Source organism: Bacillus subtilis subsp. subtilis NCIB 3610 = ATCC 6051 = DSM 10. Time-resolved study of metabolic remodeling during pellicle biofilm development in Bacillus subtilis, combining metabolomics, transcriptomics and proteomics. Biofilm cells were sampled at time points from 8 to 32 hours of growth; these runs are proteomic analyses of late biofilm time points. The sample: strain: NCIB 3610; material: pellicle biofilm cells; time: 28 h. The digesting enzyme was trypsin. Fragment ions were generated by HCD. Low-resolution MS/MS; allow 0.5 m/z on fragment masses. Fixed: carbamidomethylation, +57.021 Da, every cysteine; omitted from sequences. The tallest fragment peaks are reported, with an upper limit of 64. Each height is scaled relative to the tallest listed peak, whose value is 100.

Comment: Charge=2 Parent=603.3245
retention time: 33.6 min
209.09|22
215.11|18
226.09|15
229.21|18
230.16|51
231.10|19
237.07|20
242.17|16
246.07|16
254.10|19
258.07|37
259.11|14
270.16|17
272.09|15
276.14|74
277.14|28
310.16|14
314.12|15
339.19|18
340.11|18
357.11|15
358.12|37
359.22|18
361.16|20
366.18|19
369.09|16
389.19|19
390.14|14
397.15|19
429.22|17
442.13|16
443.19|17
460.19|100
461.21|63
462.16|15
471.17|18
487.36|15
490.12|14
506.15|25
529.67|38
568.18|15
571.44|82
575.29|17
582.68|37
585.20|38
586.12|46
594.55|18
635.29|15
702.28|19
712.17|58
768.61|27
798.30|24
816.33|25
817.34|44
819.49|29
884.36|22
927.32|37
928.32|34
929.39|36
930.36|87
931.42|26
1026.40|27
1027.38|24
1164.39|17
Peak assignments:
460.19  y4
702.28  y6 +LQ[+0.9840]
817.34  y7 +D
930.36  y8 +L
529.67  y9(2+) +K
389.19  b3 +FKL
443.19  y4-17
258.07  b2-18
361.16  a3
276.14  y2 or b2
594.55  parent-18(2+)
931.42  y8 isotope
Possible sequences:
#1 FKLDLQ[+0.9840]PSEK | 0.75